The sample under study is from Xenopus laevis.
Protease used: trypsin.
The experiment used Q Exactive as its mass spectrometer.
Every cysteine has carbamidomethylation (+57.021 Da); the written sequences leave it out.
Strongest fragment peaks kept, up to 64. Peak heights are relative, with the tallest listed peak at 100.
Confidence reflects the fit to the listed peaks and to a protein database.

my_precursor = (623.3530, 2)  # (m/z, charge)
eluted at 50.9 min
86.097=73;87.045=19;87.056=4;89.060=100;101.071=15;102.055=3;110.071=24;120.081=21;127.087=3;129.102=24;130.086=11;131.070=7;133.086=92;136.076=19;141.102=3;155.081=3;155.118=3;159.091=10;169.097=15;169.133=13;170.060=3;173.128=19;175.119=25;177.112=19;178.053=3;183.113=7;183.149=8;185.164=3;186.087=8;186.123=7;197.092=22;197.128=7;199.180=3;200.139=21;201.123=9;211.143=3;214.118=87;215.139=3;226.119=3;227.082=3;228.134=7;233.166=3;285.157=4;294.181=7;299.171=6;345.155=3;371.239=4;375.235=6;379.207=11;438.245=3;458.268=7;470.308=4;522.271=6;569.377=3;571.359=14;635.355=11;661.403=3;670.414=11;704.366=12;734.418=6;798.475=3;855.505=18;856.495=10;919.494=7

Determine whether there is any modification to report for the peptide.
Yes. Modification(s): oxidation on M8.

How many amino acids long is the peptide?
Its length is 11 residues.

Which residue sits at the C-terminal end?
Arginine (R).

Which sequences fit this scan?
VNIGQVIM(ox)SIR (99%)

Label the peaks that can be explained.
86.097 (immonium L/I), 87.056 (immonium N), 101.071 (immonium Q), 175.119 (y1), 186.123 (a2), 197.092 (b2-NH3), 214.118 (b2), 285.157 (int(NIG)), 299.171 (int(IGQ)), 375.235 (y3), 522.271 (y4), 571.359 (y5-CH4SO), 635.355 (y5), 734.418 (y6), 855.505 (y8-CH4SO), 919.494 (y8)